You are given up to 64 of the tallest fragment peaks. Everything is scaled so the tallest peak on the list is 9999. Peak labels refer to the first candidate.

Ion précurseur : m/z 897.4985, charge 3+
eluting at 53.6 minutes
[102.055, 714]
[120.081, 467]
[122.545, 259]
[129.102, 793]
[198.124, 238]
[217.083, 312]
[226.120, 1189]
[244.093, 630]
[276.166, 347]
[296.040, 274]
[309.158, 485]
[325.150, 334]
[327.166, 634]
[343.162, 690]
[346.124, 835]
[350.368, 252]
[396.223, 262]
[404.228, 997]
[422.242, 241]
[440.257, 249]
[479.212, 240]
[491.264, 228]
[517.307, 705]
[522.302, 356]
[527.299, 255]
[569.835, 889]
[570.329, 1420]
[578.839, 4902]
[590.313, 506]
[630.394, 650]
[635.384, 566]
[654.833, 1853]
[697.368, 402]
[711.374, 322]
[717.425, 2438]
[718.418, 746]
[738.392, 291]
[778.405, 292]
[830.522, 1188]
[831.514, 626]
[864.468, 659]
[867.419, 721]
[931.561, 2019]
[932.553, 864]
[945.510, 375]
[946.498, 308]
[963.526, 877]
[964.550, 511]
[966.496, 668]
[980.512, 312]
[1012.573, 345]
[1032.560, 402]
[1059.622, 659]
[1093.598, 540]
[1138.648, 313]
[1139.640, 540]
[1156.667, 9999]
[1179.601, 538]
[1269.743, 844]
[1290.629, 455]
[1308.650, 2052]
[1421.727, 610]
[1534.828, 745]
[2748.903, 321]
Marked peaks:
ion	m/z
a1+	102.055
F immonium	120.081
internal-PQ-CO	198.124
internal-SE	217.083
internal-PQ	226.120
b2+	244.093
y2+	276.166
internal-PQT-H2O	309.158
b3-H2O+	325.150
internal-PQT	327.166
b3+	343.162
internal-SEE	346.124
y3+	404.228
y4+	517.307
y10-H2O++	569.835
b5+	570.329
y10++	578.839
b10++	590.313
y5+	630.394
y11++	635.384
b11++	654.833
b12++	711.374
y6+	717.425
y7+	830.522
b7+	864.468
y8+	931.561
b8-H2O+	945.510
b8-NH3+	946.498
b8+	963.526
b9-H2O+	1032.560
y9+	1059.622
y10-H2O+	1138.648
y10-NH3+	1139.640
y10+	1156.667
b10+	1179.601
y11+	1269.743
b11-H2O+	1290.629
b11+	1308.650
b12+	1421.727
b13+	1534.828
Peptide: ENVVKFFVSEEILPQTLSLLQTR (prob. 0.99)
Calculated mass: 2689.4691 Da | Mass error: +1.7 ppm | Explained intensity: 82% | Bonds covered: 17 of 22 | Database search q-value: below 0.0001 | Source protein: Glycine dehydrogenase (decarboxylating) (gcvP, F0RED0)

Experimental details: Species listed for the study: Cellulophaga lytica and Pseudosulfitobacter pseudonitzschiae. The sample: material: cells from agar colonies; medium: RMAR agar (1.2% agar). The digesting enzyme was trypsin. MS/MS on Orbitrap Exploris 480, fragmentation by HCD.